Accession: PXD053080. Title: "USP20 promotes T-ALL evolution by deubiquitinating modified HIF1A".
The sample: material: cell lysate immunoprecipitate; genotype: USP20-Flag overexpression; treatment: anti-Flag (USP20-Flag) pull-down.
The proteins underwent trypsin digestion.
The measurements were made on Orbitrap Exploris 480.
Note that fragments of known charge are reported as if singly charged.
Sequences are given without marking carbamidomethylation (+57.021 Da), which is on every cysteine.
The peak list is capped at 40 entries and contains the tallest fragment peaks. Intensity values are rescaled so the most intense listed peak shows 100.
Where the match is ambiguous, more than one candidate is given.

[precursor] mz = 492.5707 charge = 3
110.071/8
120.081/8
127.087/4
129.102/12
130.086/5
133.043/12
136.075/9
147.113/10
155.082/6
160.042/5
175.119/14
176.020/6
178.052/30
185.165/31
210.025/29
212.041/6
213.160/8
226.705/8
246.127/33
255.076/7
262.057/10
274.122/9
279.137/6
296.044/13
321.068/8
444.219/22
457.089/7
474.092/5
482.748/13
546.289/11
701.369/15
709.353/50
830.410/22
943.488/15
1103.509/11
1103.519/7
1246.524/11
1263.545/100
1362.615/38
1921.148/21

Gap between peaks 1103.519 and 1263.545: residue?
The gap is 160.026, which matches cysteine (C) with carbamidomethylation, residue mass 160.031.

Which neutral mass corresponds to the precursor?
The expression (m/z − 1.00728) × 3 evaluates to 1474.690 Da.

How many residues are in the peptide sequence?
12 residues.

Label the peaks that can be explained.
  175.119 y1 +R
  444.219 y4 +PGD
  701.369 y6 +EK
  830.410 y7 +E
  943.488 y8 +L
  1103.519 y9 +C
  1263.545 y10 +C
  1362.615 y11 +V
  213.160 b2 +IV
  1246.524 y10-17
  185.165 a2
  127.087 internal-PG-28
  155.082 internal-PG
  246.127 internal-CL-28
  274.122 internal-CL
  321.068 internal-CC
  133.043 C(cam) immonium

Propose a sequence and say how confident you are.
IVCCLEEKPGDR
Posterior probability: 0.99
Could also be: nothing close

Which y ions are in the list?
y1, y4, y6, y7, y8, y9, y10 and y11.

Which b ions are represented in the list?
b2.